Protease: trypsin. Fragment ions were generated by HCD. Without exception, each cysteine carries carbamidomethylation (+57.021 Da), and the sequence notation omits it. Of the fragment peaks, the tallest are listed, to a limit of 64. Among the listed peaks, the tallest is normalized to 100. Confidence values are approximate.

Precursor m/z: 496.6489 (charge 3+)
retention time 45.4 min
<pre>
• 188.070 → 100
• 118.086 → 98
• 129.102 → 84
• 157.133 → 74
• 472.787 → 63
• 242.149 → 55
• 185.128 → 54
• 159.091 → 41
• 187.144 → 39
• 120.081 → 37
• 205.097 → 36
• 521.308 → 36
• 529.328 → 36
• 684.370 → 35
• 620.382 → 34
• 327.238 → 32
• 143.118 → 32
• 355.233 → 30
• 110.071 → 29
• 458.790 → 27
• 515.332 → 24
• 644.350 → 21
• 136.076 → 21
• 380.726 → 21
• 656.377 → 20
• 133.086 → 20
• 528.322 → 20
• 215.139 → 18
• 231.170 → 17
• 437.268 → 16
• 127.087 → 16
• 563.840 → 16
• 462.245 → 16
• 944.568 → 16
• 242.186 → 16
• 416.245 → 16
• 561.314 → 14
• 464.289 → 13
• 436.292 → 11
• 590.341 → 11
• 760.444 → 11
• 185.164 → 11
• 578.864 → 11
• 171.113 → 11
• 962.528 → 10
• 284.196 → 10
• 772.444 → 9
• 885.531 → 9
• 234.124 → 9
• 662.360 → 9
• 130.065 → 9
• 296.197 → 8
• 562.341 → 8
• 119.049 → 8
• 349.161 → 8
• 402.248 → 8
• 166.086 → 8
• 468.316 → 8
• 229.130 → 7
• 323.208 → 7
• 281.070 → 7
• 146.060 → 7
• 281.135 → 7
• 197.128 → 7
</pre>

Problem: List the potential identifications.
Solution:
1. LAGLLKPGGHLVTLV - 0.99

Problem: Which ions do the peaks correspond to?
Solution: 118.086 (y1), 231.170 (y2), 185.128 (b2), 242.149 (b3), 355.233 (b4), 468.316 (b5), 944.568 (b10), 472.787 (b10 2+), 529.328 (b11 2+), 578.864 (b12 2+), 620.382 (b13-H2O 2+), 157.133 (a2), 327.238 (a4), 284.196 (internal GLL), 349.161 (internal PGGH), 462.245 (internal PGGHL), 561.314 (internal PGGHLV), 110.071 (imm. H)

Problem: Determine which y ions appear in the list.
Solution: y1 and y2.

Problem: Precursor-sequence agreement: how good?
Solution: From the calculated m/z, 496.6485, an error of +0.9 ppm follows.

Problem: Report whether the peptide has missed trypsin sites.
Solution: It has none.